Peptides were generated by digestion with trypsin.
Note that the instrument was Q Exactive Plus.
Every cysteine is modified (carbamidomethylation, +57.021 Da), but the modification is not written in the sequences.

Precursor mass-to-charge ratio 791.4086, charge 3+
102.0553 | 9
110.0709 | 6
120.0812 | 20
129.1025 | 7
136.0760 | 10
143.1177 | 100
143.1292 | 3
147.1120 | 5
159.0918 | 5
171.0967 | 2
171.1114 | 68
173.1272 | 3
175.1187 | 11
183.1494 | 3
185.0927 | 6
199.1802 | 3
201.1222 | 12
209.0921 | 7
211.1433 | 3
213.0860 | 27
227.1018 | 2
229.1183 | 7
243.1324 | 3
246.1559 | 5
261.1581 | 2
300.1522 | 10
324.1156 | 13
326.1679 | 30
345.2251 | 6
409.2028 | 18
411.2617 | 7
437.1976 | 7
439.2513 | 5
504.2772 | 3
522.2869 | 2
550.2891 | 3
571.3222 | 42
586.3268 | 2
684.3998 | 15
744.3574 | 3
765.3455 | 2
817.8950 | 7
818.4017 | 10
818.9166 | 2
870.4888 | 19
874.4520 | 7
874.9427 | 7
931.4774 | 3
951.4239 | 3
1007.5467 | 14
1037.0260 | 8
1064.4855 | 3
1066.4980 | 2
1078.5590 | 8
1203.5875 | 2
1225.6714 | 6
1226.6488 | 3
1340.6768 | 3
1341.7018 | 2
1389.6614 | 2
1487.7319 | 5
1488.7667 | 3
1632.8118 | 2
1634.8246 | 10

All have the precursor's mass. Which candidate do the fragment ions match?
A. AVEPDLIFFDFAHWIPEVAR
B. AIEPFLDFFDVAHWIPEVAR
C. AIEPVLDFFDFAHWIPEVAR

Best fit: A

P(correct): 99%
Annotation:
102.0553	imm. E
110.0709	imm. H
120.0812	imm. F
143.1177	a2
159.0918	imm. W
171.1114	b2
175.1187	y1
183.1494	internal IP-CO
185.0927	internal PD-CO
201.1222	internal VE-CO
209.0921	internal EP-H2O
211.1433	internal IP
213.0860	internal PD
227.1018	internal EP
229.1183	internal VE
246.1559	y2
261.1581	internal IF
300.1522	b3
345.2251	y3
504.2772	y8++
571.3222	y5
586.3268	internal PDLIF
684.3998	y6
817.8950	y13++
818.4017	y13++ iso1
870.4888	y7
874.4520	y14++
1007.5467	y8
1037.0260	y17++
1078.5590	y9
1225.6714	y10
1340.6768	y11
1487.7319	y12
1634.8246	y13